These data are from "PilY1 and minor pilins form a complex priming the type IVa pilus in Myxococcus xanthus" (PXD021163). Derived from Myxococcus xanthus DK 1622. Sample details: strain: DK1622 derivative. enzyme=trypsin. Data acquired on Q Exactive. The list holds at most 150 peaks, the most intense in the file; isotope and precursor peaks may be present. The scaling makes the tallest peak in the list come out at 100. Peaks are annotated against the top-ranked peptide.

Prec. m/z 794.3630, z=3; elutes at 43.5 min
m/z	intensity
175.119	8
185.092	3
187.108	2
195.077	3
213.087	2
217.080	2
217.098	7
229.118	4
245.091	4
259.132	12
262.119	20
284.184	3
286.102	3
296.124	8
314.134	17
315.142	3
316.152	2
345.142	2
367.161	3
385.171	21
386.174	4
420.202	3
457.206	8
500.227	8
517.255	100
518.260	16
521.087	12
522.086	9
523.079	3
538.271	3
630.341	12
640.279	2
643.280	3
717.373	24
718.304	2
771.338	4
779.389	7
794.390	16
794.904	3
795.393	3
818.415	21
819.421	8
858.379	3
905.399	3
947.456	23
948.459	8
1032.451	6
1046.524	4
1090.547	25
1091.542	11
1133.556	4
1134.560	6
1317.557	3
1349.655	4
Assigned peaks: y1 at 175.119, y4 at 420.202, y5 at 517.255, y5²⁺ at 259.132, y6 at 630.341, y7 at 717.373, y8 at 818.415, y9 at 947.456, y10 at 1046.524, y11 at 1133.556, y13 at 1349.655, b2 at 262.119, b7 at 718.304, b9 at 1032.451, y5-NH3 at 500.227, b2-NH3 at 245.091, b12-H2O at 1317.557, internal-PS at 185.092, internal-SV at 187.108, internal-SE at 217.080, internal-VE at 229.118, internal-ESV at 316.152, internal-QSE at 345.142, internal-PSSGQ at 457.206, internal-PSSGQW at 643.280, y5 13C at 518.260, y8 13C at 819.421, y9 13C at 948.459
Likeliest peptide: FNPSSGQWQSESVETSIPGMGR (very strong, 99%)
Formula: C101H153N29O36S
Calculated monoisotopic mass: 2380.0754 Da
Residues the ladder does not order: F1-N2, P3-Q7, W8-Q9, S10-E11, G19-G21